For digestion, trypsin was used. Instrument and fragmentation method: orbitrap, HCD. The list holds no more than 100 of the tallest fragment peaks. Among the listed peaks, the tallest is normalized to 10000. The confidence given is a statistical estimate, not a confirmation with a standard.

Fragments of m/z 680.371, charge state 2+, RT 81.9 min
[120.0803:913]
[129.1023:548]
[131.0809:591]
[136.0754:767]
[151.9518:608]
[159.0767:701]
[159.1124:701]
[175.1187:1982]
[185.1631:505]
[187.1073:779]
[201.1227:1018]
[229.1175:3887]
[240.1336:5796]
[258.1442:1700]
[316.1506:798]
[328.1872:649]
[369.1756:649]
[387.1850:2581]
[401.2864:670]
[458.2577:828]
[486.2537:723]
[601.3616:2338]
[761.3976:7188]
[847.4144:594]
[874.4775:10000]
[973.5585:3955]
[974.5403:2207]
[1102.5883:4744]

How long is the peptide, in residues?
Its length is 12 residues.

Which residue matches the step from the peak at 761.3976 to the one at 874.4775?
Gap 113.0799: leucine or isoleucine (L/I), residue mass 113.0841.

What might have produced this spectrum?
ASVEVIC(cam)AELLR [99%]

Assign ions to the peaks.
mz,ion
131.0809,a2
159.0767,b2
159.1124,SV-CO internal
175.1187,y1
187.1073,SV internal
201.1227,VE-CO internal
229.1175,VE internal
240.1336,b3-H2O
258.1442,b3
316.1506,SVE internal
328.1872,VEV internal
369.1756,b4-H2O
387.1850,b4
401.2864,y3
458.2577,a5
486.2537,b5
601.3616,y5
761.3976,y6
874.4775,y7
973.5585,y8
1102.5883,y9